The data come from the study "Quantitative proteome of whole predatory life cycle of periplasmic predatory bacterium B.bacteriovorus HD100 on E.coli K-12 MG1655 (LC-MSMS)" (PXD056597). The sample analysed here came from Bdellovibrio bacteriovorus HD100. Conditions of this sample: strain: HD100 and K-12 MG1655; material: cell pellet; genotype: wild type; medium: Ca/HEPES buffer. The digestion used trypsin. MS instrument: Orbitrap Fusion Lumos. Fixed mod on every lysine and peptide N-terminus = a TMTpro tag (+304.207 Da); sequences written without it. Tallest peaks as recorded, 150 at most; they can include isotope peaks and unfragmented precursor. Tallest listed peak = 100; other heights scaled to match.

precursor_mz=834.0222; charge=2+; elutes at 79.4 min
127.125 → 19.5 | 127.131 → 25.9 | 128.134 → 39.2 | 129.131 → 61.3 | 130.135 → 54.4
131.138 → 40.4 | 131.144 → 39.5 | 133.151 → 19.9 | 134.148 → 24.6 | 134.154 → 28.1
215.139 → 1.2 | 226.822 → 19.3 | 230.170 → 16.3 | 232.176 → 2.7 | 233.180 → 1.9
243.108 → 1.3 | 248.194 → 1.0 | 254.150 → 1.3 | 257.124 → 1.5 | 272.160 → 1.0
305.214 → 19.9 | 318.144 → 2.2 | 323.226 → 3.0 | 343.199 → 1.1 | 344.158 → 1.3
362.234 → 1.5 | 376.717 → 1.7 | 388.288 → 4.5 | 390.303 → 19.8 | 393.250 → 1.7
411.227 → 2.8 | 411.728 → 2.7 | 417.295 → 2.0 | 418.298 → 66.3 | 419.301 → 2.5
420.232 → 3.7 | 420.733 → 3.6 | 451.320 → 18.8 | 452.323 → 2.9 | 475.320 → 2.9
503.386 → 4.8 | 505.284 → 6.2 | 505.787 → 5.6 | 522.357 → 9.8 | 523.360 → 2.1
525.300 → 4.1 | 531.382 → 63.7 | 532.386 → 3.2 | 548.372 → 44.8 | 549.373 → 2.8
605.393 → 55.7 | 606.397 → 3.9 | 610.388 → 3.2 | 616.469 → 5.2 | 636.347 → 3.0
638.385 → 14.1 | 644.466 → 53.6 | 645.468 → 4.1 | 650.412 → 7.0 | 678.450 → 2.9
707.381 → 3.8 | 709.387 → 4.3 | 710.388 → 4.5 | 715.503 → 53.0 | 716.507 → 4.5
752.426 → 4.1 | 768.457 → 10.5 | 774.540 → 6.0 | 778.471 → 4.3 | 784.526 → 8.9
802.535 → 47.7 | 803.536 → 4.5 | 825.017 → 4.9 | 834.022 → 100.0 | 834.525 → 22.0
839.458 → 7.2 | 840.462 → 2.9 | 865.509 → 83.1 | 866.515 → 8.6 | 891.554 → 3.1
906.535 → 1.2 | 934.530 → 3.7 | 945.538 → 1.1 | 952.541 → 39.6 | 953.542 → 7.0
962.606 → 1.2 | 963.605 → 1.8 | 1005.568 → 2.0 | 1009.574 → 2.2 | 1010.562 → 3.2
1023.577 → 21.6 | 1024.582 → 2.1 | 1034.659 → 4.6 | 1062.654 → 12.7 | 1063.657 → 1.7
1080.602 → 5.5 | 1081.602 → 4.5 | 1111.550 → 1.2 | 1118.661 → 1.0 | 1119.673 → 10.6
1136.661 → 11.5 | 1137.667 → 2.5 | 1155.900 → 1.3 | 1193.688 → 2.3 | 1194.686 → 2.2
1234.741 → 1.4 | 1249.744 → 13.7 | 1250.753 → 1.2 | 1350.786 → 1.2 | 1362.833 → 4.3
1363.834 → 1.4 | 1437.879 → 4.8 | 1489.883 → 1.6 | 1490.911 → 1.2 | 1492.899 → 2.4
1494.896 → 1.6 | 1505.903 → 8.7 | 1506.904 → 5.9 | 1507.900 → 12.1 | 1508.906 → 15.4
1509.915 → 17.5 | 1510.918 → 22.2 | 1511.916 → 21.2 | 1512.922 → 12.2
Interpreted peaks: 834.022 -> prec(2+); 865.509 -> y5; 418.298 -> b1; 531.382 -> b2; 129.131 -> reporter ion; 605.393 -> y3; 130.135 -> reporter ion; 644.466 -> b3; 715.503 -> b4; 802.535 -> b5; 548.372 -> y2; 131.138 -> reporter ion; 952.541 -> y6; 131.144 -> reporter ion; 128.134 -> reporter ion; 134.154 -> reporter ion; 127.131 -> reporter ion; 134.148 -> reporter ion; 834.525 -> prec(2+) isotope; 1023.577 -> y7; 133.151 -> reporter ion; 305.214 -> whole tag; 390.303 -> a1; 127.125 -> reporter ion; 451.320 -> y1; 1249.744 -> y9; 1062.654 -> b7; 1136.661 -> y8; 1119.673 -> b8; 768.457 -> y4; 784.526 -> b5-18; 866.515 -> y5 isotope; 953.542 -> y6 isotope; 774.540 -> a5; 616.469 -> a3; 825.017 -> prec-18(2+); 503.386 -> a2; 1034.659 -> a7; 803.536 -> b5 isotope; 716.507 -> b4 isotope; 645.468 -> b3 isotope; 606.397 -> y3 isotope; 934.530 -> y6-18; 532.386 -> b2 isotope; 452.323 -> y1 isotope; 549.373 -> y2 isotope; 419.301 -> b1 isotope; 1137.667 -> y8 isotope; 318.144 -> int PYG; 1024.582 -> y7 isotope; 1005.568 -> y7-18; 1063.657 -> b7 isotope; 254.150 -> int LAS-18; 1250.753 -> y9 isotope; 1118.661 -> y8-18; 272.160 -> int LAS
Plausible peptides:
  LLLASPYGPK (high)
PTMs: only the fixed ones | Elemental formula: C67[13C]14H133N13[15N]4O19 | Calculated monoisotopic mass: 1666.0315 Da | Matched intensity: 79% | Bond coverage: 9 of 9 | Species: Bdellovibrio bacteriovorus